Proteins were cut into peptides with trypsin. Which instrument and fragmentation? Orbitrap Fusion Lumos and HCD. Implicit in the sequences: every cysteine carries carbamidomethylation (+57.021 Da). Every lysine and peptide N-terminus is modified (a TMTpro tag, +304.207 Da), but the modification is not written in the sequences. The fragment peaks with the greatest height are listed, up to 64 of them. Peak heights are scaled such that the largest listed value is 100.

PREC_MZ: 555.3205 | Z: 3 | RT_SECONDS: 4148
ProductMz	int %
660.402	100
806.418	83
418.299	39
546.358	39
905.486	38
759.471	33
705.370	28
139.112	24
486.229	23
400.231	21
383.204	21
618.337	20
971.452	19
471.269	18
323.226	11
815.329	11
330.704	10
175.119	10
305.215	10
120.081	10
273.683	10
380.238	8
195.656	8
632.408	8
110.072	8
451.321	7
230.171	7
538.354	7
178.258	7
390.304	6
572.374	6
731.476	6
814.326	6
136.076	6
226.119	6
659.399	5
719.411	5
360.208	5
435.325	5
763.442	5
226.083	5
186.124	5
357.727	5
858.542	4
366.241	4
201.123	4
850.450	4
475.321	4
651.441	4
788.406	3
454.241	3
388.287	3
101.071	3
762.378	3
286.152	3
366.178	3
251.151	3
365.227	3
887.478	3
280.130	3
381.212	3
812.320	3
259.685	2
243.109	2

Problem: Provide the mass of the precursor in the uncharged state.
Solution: M = (m/z − 1.00728) × 3 = 1662.940 Da.

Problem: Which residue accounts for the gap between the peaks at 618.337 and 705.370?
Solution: Measured gap 87.033 versus residue mass 87.032: a match to serine (S).

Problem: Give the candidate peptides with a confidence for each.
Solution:
  IQNVVTSFAPQR: 99%

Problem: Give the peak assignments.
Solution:
* 101.071 = imm Q
* 120.081 = imm F
* 175.119 = y1
* 201.123 = int. VT
* 226.119 = int. PQ
* 243.109 = int. QN
* 286.152 = y2-NH3
* 305.215 = tag ion
* 383.204 = y3-NH3
* 390.304 = a1
* 400.231 = y3
* 418.299 = b1
* 454.241 = y4-NH3
* 471.269 = y4
* 546.358 = b2
* 618.337 = y5
* 632.408 = a3
* 660.402 = b3
* 705.370 = y6
* 731.476 = a4
* 759.471 = b4
* 788.406 = y7-H2O
* 806.418 = y7
* 858.542 = b5
* 887.478 = y8-H2O
* 905.486 = y8

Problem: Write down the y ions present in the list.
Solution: y1, y3, y4, y5, y6, y7 and y8.

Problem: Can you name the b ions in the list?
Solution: b1, b2, b3, b4 and b5.

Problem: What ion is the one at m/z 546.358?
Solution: The peak at m/z 546.358 is assigned to b2, which represents the first 2 residues (IQ), charge 1+.

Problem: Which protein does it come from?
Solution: Laminin subunit beta-2 (Lamb2, Q61292), residues 111 to 122.